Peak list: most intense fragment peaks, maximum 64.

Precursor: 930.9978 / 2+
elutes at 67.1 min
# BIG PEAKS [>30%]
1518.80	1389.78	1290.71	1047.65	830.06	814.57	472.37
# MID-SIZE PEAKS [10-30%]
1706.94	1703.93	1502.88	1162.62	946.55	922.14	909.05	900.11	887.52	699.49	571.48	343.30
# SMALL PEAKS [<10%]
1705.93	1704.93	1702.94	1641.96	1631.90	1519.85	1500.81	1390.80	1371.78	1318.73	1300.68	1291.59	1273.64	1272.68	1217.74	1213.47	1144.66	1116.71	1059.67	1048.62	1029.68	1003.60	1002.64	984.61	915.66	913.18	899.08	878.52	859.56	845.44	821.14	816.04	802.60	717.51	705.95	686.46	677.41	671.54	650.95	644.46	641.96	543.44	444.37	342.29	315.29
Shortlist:
#1 [TMT6plex]-IEVQDTSGGTTALRPS | almost certain
Monoisotopic mass: 1859.9792 Da; Error: +1.0 ppm; Matched intensity: 82%; Bond coverage: 14 of 15; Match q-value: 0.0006; From protein: DNA damage-binding protein 1 (DDB1, Q16531); Observed mass: 1859.981 Da; Cleavage: one end was not made by the enzyme
Annotated peaks:
| m/z | ion |
|---|---|
| 315.29 | a1 |
| 342.29 | y3-NH3 |
| 343.30 | b1 |
| 444.37 | a2 |
| 472.37 | y4 or b2 |
| 543.44 | y5 or a3 |
| 571.48 | b3 |
| 644.46 | y6 |
| 671.54 | a4 |
| 699.49 | b4 |
| 802.60 | y8 |
| 814.57 | b5 |
| 830.06 | b14(2+) |
| 859.56 | y9 |
| 878.52 | b15(2+) |
| 887.52 | a6 |
| 915.66 | b6 |
| 922.14 | p-H2O(2+) |
| 946.55 | y10 |
| 984.61 | b7-H2O |
| 1002.64 | b7 |
| 1003.60 | b7 13C |
| 1029.68 | y11-H2O |
| 1047.65 | y11 |
| 1048.62 | y11 13C |
| 1059.67 | b8 |
| 1116.71 | b9 |
| 1144.66 | y12-H2O |
| 1162.62 | y12 |
| 1217.74 | b10 |
| 1272.68 | y13-H2O |
| 1273.64 | y13-NH3 |
| 1290.71 | y13 |
| 1291.59 | y13 13C |
| 1300.68 | b11-H2O |
| 1318.73 | b11 |
| 1389.78 | y14 |
| 1390.80 | y14 13C |
| 1500.81 | y15-H2O |
| 1502.88 | b13 |
| 1518.80 | y15 |
| 1519.85 | y15 13C |
| 1641.96 | b14-NH3 |

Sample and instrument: The biological source of the sample is Homo sapiens. Sample details: run type: fraction series; strain: Jurkat; material: cells; health: T-cell acute lymphoblastic leukemia cell line; time: 4 hours; tmt channels: vehicle (DMSO) x3, ALV1 1 µM, ALV2 1 µM; fraction: 19. Enzymatic digestion was performed using trypsin. The measurements used Orbitrap Fusion Lumos as the mass spectrometer and CID for fragmentation. Fragment masses are of low resolution, good to about 0.5 m/z.